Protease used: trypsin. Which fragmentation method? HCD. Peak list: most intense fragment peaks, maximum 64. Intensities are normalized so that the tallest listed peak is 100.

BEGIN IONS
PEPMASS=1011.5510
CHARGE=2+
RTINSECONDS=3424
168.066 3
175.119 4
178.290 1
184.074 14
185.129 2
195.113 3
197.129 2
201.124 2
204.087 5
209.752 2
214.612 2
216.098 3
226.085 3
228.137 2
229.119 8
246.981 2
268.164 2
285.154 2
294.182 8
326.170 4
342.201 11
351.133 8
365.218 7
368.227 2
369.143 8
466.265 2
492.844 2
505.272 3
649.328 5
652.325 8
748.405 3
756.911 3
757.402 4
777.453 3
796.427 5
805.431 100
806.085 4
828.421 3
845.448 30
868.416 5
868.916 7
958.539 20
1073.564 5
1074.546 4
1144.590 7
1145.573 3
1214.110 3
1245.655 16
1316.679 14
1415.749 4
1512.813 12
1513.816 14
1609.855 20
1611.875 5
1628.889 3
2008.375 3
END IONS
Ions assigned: {"y1": 175.119, "y5": 505.272, "y7": 649.328, "y8": 748.405, "y9": 845.448, "y10": 958.539, "y11": 1073.564, "y12": 1144.590, "y13": 1245.655, "y14": 1316.679, "y15": 1415.749, "y16": 1512.813, "y16++": 756.911, "y17": 1609.855, "y17++": 805.431, "b2": 229.119, "b3": 342.201, "b8": 777.453, "y9-NH3": 828.421, "y17-H2O++": 796.427, "a2": 201.124, "int LA": 185.129, "int PP": 195.113, "int PV": 197.129, "int PVA": 268.164, "int PPV": 294.182, "int DLP": 326.170, "int APPV": 365.218, "int PPVAT": 466.265, "y16 M+1": 1513.816}
Proposed peptides:
- LDLAPPVATADLPVGSSGSVR [confident]
Modified residues: none; Molecular formula: C88H148N24O30; Calculated monoisotopic mass: 2021.0793 Da; Error: +4.0 ppm; Intensity explained: 74%; Bond coverage: 15 of 20; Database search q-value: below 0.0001; Order taken from the database: L1-D2, G15-S16, S17-V20